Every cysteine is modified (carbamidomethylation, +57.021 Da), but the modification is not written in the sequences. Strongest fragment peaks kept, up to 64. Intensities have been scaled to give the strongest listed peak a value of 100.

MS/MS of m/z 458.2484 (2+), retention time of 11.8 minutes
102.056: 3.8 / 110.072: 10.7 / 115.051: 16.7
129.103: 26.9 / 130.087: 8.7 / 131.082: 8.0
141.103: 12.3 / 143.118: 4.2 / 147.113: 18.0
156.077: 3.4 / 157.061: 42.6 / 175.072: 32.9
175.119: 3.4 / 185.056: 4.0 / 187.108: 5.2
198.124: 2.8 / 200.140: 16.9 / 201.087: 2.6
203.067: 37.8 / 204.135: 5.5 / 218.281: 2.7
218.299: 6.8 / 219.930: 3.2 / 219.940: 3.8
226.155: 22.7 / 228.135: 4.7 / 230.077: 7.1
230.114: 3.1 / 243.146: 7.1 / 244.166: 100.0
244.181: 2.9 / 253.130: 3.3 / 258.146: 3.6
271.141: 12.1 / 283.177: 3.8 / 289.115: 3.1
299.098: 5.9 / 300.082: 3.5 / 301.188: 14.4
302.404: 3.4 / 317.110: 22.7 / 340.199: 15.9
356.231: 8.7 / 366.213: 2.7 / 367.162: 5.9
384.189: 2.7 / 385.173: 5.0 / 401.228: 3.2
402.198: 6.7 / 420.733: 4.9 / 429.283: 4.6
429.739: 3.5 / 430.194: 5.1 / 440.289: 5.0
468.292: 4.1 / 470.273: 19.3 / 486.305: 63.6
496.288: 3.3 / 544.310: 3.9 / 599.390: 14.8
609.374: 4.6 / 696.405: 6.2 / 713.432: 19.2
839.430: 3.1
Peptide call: SDNIK(+114.04)PK
Assignment confidence: 99%
Also possible: none
Observed mass: 914.482 Da
Order not shown by the fragments: S1-D2
Peaks accounted for: 129.103 = y(1)-18, 130.087 = y(1)-17, 147.113 = y(1), 175.072 = a(2), 185.056 = b(2)-18, 200.140 = int(NI-28), 203.067 = b(2), 226.155 = y(2)-18, 228.135 = int(NI), 230.077 = int(DN), 244.166 = y(2), 289.115 = a(3), 299.098 = b(3)-18, 300.082 = b(3)-17, 317.110 = b(3), 340.199 = int(K(+114.04)P), 356.231 = int(IK(+114.04)), 402.198 = a(4), 430.194 = b(4), 468.292 = y(3)-18, 470.273 = int(NIK(+114.04)), 486.305 = y(3), 599.390 = y(4), 696.405 = y(5)-17, 713.432 = y(5)

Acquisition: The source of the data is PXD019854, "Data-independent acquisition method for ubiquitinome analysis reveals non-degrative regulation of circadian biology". The material is from Homo sapiens. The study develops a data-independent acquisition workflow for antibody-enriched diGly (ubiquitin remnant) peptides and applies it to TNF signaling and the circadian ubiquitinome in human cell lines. Conditions of this sample: strain: U2OS; material: cells; treatment: MG132 (proteasome inhibitor); dose: 10 µM; time: 4 h; medium: DMEM with 10% fetal bovine serum; extract: diGly (K-ε-GG) antibody enrichment; fraction: pool P2. Enzyme used for proteolysis: trypsin. Note that the data were acquired on Q Exactive with HCD fragmentation.